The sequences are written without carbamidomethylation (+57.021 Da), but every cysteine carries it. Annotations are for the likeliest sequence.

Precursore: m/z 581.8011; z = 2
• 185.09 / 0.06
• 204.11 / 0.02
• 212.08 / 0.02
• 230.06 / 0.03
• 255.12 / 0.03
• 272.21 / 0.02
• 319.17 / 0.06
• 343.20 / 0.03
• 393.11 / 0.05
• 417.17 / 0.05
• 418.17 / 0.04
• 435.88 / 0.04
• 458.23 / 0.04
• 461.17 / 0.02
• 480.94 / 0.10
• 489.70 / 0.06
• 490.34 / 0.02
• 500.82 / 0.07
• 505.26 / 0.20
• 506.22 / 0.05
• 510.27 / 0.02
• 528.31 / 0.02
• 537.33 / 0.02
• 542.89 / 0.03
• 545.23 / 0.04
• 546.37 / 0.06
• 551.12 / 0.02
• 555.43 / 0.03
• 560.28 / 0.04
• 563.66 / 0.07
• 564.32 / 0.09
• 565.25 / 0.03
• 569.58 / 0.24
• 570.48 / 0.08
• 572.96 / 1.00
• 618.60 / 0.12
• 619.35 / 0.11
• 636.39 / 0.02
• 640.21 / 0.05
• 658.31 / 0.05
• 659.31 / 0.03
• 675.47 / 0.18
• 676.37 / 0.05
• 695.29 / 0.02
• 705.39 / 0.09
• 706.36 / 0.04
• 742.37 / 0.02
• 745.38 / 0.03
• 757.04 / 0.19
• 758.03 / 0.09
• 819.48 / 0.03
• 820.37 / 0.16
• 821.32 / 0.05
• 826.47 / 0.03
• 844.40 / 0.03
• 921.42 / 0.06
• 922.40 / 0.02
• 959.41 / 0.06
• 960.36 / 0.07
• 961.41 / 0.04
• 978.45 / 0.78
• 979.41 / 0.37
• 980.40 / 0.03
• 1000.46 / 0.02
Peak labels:
185.09 → b2
204.11 → y2
319.17 → y3
343.20 → b4
418.17 → y4
458.23 → b5
461.17 → y9^2
480.94 → y10-18^2
489.70 → y10^2
505.26 → y5
506.22 → y5+i
545.23 → b6
572.96 → prec-18^2
640.21 → b7-18
658.31 → b7
659.31 → b7+i
705.39 → y7
706.36 → y7+i
745.38 → b8
820.37 → y8
821.32 → y8+i
826.47 → b9-18
844.40 → b9
921.42 → y9
922.40 → y9+i
959.41 → b10
960.36 → y10-18
978.45 → y10
979.41 → y10+i
Candidates:
* AIGTDSISVDGK - secure
Modifications: none

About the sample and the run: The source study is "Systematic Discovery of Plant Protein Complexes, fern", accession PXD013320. The sample was taken from Ceratopteris richardii. Experimental condition: run type: fraction series; material: frond extract; extract: native extract, size exclusion chromatography. The proteins underwent trypsin digestion. Tandem mass spectra were obtained on Orbitrap Fusion. Fragments were measured at unit resolution, so match them within 0.5 m/z.